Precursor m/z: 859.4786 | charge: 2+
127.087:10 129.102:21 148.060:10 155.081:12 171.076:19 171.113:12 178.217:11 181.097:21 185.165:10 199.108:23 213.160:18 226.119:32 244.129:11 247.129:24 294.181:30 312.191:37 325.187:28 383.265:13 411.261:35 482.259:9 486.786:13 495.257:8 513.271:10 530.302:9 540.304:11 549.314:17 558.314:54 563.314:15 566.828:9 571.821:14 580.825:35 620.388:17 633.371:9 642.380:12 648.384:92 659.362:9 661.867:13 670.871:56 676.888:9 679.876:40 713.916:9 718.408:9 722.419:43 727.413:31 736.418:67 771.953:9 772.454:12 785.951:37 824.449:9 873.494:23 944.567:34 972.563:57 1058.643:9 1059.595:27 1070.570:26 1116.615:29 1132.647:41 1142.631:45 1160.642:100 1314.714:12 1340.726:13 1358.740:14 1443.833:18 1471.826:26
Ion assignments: 148.060 -> y1 +E, 247.129 -> y2 +V, 558.314 -> y5 +PTL, 659.362 -> y6 +T, 1070.570 -> y10, 549.314 -> b4, 648.384 -> b5 +V, 873.494 -> b7 +PQ, 972.563 -> b8 +V, 486.786 -> b8²⁺, 1059.595 -> b9 +S, 530.302 -> b9²⁺, 1160.642 -> b10 +T, 580.825 -> b10²⁺, 1358.740 -> b12 +PT, 679.876 -> b12²⁺, 1471.826 -> b13 +L, 736.418 -> b13²⁺, 785.951 -> b14²⁺ +V, 540.304 -> y5-H2O, 1142.631 -> b10-H2O, 571.821 -> b10-H2O²⁺, 1340.726 -> b12-H2O, 670.871 -> b12-H2O²⁺, 620.388 -> a5, 944.567 -> a8, 1132.647 -> a10, 1443.833 -> a13, 171.113 -> internal TP-CO, 181.097 -> internal TP-H2O, 185.165 -> internal LV-CO, 199.108 -> internal TP, 213.160 -> internal LV, 226.119 -> internal PQ, 294.181 -> internal PTL-H2O, 312.191 -> internal PTL, 325.187 -> internal VPQ, 411.261 -> internal PTLV, 513.271 -> internal PQVST
Top candidate: YTRKVPQVSTPTLVE
Estimated confidence: 99%
Not ruled out: none
Modified residues: none; Formula: C77H128N20O24; Calculated monoisotopic mass: 1716.9410 Da; Error: +0.9 ppm; Share of listed intensity explained: 77%; Cleavages seen: 9 of 14; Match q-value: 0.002; Measured neutral mass: 1716.943 Da

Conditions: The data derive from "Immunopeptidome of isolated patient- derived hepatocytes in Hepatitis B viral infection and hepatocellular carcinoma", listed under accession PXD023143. Sample species: Homo sapiens. Sample conditions: extract: HLA-I bound peptides (immunoprecipitation). No protease step here; the peptides were measured undigested. Instrument = Orbitrap Fusion Lumos; fragmentation = HCD.